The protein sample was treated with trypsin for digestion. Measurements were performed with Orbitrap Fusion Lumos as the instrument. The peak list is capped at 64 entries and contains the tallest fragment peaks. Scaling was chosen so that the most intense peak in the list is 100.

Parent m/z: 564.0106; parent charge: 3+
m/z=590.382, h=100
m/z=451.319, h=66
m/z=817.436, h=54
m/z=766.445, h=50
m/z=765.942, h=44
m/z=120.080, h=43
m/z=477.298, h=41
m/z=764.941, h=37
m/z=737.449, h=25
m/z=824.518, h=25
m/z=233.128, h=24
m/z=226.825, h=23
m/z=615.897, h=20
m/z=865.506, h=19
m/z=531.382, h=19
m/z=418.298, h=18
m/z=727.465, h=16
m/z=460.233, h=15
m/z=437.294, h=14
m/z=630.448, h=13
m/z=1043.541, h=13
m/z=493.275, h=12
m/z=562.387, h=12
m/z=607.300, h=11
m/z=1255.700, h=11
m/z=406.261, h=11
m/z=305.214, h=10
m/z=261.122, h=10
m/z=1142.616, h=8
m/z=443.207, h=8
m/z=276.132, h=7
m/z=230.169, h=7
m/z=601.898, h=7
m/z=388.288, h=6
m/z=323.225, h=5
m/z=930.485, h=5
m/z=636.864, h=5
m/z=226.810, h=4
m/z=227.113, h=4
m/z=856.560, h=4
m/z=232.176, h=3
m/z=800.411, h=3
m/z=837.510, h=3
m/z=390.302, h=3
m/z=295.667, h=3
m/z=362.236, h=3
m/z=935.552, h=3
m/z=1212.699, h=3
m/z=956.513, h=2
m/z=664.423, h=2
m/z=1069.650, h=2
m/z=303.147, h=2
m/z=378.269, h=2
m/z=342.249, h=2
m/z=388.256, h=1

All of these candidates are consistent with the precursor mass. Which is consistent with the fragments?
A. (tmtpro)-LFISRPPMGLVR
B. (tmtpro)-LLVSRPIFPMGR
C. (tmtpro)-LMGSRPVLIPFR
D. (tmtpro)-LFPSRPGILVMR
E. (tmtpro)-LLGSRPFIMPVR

B

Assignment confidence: firm, 99%
Marked peaks:
m/z 120.080: Imm-F
m/z 305.214: tag ion
m/z 390.302: a1
m/z 418.298: b1
m/z 437.294: b5(2+)
m/z 443.207: y4-17
m/z 460.233: y4
m/z 531.382: b2
m/z 607.300: y5
m/z 615.897: b8(2+)
m/z 630.448: b3
m/z 636.864: y11(2+)
m/z 664.423: b9(2+)
m/z 800.411: y7-17
m/z 817.436: y7
m/z 856.560: b5-17
m/z 956.513: y8-17
m/z 1043.541: y9-17
m/z 1142.616: y10-17
m/z 1255.700: y11-17